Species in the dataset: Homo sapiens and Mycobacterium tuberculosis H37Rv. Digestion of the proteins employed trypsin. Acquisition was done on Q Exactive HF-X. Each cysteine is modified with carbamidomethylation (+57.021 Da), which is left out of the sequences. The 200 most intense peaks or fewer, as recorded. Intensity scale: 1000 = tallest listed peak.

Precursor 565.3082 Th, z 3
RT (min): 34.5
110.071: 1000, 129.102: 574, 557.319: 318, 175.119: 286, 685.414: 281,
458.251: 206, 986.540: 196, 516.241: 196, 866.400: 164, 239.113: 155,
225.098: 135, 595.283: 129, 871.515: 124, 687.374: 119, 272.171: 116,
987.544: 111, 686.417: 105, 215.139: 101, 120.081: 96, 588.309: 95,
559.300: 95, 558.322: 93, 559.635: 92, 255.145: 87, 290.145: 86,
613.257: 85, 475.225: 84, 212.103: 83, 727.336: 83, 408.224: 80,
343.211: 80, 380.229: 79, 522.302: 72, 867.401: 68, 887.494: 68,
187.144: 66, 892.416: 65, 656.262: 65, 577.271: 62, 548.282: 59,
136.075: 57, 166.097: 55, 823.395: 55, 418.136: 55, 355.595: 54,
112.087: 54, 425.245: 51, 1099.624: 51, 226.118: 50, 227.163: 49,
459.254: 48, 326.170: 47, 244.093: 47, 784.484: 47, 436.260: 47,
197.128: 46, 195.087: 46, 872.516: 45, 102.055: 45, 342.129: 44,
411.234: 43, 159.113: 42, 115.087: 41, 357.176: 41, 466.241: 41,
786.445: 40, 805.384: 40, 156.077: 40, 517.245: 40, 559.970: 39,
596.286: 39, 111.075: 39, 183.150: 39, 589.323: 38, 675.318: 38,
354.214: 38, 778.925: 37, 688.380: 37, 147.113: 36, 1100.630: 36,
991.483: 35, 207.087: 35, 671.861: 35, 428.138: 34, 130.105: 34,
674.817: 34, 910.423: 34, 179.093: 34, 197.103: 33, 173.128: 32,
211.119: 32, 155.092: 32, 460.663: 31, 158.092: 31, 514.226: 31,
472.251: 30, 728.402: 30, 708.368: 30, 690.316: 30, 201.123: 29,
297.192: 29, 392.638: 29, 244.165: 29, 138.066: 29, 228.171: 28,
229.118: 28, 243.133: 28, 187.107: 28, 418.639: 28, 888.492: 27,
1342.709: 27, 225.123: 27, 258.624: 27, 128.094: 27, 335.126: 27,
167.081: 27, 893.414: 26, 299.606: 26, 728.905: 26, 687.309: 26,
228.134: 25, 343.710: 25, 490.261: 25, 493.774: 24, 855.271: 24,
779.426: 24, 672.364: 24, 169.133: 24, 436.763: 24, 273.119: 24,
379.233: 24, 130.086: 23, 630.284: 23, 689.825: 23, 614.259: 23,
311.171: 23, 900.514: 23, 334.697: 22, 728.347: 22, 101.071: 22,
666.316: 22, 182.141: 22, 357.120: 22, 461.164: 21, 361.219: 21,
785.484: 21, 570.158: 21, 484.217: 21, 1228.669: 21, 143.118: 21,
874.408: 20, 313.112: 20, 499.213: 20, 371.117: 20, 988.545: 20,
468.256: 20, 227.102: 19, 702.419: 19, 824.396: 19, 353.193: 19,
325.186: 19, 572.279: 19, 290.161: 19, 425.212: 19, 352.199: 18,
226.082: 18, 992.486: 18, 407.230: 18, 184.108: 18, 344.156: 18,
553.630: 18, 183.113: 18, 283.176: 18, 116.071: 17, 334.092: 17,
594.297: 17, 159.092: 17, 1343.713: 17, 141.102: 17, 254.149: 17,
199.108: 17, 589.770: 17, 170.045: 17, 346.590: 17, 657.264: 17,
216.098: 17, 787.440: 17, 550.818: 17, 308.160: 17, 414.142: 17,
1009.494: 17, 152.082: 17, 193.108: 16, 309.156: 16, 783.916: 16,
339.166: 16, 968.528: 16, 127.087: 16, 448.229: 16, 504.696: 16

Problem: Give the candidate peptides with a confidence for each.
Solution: HTLNQ[Deamidated]IDSVKVWPR - very likely, 85%; else HTLN[Deamidated]QIDSVKVWPR - long shot, 10%

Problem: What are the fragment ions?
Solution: Imm-H 110.071, Imm-H isotope 111.075, Imm-R-NH3 112.087, y(1)-NH3 158.092, Imm-W 159.092, internal SV-CO 159.113, y(1) 175.119, internal SV 187.107, internal TL-CO 187.144, internal TL-H2O 197.128, internal ID-CO 201.123, a(2) 211.119, internal TL 215.139, internal NQ[Deamidated]-CO 216.098, internal LN 228.134, internal VK 228.171, internal ID 229.118, b(2) 239.113, internal Q[Deamidated]I 243.133, internal NQ[Deamidated] 244.093, y(2)-NH3 255.145, y(2) 272.171, y(5)-NH3 2+ 334.697, y(5) 2+ 343.211, y(5) 2+ isotope 343.710, b(3) 352.199, internal LNQ[Deamidated] 357.176, y(7) 2+ 436.260, y(7) 2+ isotope 436.763, b(4)-H2O 448.229, y(3) 458.251, y(3) isotope 459.254, b(4) 466.241, y(8) 2+ 493.774, y(4) 557.319, y(4) isotope 558.322, precursor-H2O 3+ 559.300, precursor-H2O 3+ isotope 559.635, precursor-H2O 3+ 2nd isotope 559.970, b(5)-H2O 577.271, b(5) 595.283, b(5) isotope 596.286, y(11) 2+ 671.861, y(11) 2+ isotope 672.364, y(5) 685.414, y(5) isotope 686.417, b(6) 708.368, y(12) 2+ 728.402, y(12) 2+ isotope 728.905, y(13) 2+ 778.925, y(13) 2+ isotope 779.426, y(6) 784.484, y(6) isotope 785.484, b(7)-H2O 805.384, b(7) 823.395, b(7) isotope 824.396, y(7) 871.515, y(7) isotope 872.516, b(8)-H2O 892.416, b(8)-H2O isotope 893.414, b(8) 910.423, y(8)-H2O 968.528, y(8) 986.540, y(8) isotope 987.544, y(8) 2nd isotope 988.545, b(9)-H2O 991.483, b(9)-H2O isotope 992.486, b(9) 1009.494, y(9) 1099.624, y(9) isotope 1100.630, y(10) 1228.669, y(11) 1342.709, y(11) isotope 1343.713

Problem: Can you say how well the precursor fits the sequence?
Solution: Against the calculated m/z of 565.3055, the error is +4.7 ppm.

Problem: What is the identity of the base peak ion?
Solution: At m/z 110.071: Imm-H, corresponding to the immonium ion of histidine.

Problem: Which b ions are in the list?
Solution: b2, b3, b4, b5, b6, b7, b8 and b9.

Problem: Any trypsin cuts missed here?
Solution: Yes, 1; the enzyme did not cut after K10.